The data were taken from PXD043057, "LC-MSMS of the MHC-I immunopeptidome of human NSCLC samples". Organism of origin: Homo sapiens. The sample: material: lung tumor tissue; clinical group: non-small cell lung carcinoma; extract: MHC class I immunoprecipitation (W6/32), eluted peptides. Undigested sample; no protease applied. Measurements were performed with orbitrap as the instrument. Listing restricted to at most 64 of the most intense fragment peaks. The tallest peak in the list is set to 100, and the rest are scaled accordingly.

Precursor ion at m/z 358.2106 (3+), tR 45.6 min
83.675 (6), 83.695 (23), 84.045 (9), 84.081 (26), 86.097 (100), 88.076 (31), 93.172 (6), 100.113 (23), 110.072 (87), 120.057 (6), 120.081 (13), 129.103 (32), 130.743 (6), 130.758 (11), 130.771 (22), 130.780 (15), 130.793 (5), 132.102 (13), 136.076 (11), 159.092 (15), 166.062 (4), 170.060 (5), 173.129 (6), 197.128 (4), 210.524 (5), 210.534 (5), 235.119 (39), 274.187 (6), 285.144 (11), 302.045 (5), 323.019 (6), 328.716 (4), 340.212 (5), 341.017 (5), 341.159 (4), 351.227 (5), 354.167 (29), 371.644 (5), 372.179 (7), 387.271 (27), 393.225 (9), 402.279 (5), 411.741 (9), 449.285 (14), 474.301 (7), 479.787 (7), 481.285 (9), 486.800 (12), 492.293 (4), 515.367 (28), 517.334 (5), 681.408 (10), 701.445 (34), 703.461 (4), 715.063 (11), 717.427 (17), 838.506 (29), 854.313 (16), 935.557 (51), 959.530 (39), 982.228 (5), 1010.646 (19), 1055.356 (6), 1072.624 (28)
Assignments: immonium K-NH3 = 84.08; immonium L/I = 86.10; immonium H = 110.07; y1 = 132.10; immonium W = 159.09; b2 = 235.12; y5 2+ = 351.23; b3-H2O = 354.17; b3 = 372.18; y3 = 387.27; y4 = 515.37; y5 = 701.45; y6 = 838.51; y7 = 935.56; p = 1072.62
First choice: HPHWKVRL, 99%
Formula: C51H77N17O9 | Calculated monoisotopic mass: 1071.6090 Da | Intensity explained: 51% | Cleavages seen: 6 of 7 | Protein: TELO2-interacting protein 1 homolog (TTI1, O43156) | Neutral mass: 1071.610 Da